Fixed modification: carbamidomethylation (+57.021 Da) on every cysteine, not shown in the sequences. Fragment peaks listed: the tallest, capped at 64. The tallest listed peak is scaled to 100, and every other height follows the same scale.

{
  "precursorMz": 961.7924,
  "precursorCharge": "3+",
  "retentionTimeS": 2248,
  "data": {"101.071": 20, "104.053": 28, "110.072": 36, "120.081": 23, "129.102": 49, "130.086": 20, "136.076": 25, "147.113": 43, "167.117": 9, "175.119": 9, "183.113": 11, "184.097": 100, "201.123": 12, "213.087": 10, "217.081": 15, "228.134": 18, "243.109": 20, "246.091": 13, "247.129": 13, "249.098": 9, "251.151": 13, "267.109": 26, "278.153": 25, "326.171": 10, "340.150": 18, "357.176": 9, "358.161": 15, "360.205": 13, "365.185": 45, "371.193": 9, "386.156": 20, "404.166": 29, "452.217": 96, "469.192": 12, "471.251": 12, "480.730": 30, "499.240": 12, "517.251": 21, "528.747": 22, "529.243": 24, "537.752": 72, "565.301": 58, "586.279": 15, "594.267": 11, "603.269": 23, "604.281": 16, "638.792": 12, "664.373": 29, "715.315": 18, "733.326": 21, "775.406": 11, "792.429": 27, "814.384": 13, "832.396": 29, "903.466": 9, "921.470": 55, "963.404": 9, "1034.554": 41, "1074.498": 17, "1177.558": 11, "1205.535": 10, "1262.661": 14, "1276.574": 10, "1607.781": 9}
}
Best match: EHHLSEVQNMASEEK[+100.0160]LEQVLSSMK, almost certain, 99%
Chemical formula: C120H195N33O45S2
Calculated monoisotopic mass: 2882.3426 Da
Mass error: +4.4 ppm
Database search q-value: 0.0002
Protein's organism: Mus musculus
Neutral mass: 2882.355 Da
Residues the ladder does not order: E1-H2, S12-E14
Peak annotations: 101.071 is Imm-Q; 104.053 is Imm-M; 110.072 is Imm-H; 129.102 is y1-H2O; 130.086 is y1-NH3; 147.113 is y1; 183.113 is int. LS-H2O; 201.123 is int. LS; 217.081 is int. SE; 228.134 is int. VQ; 243.109 is int. QN; 246.091 is int. NM; 249.098 is b2-H2O; 251.151 is int. HL; 267.109 is b2; 278.153 is y2; 357.176 is int. EVQ; 358.161 is b6-H2O++; 365.185 is y3; 371.193 is int. LEQ; 386.156 is b3-H2O; 404.166 is b3; 452.217 is y4; 480.730 is b8++; 499.240 is b4-H2O; 517.251 is b4; 528.747 is b9-H2O++; 529.243 is b9-NH3++; 537.752 is b9++; 565.301 is y5; 586.279 is b5-H2O; 594.267 is b10-H2O++; 603.269 is b10++; 604.281 is b5; 638.792 is b11++; 664.373 is y6; 715.315 is b6-H2O; 733.326 is b6; 775.406 is y7-NH3; 792.429 is y7; 814.384 is b7-H2O; 832.396 is b7; 903.466 is y8-H2O; 921.470 is y8; 1034.554 is y9; 1074.498 is b9; 1205.535 is b10; 1262.661 is y10; 1276.574 is b11; 1607.781 is y13

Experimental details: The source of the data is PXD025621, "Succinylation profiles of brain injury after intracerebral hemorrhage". Source organism: Mus musculus. Conditions of this sample: strain: C57BL/6; material: brain tissue; treatment: sham (saline injection); time: 3 days after surgery; extract: succinyllysine-enriched peptides. Protein cleavage by trypsin. Measured on Q Exactive HF (HCD).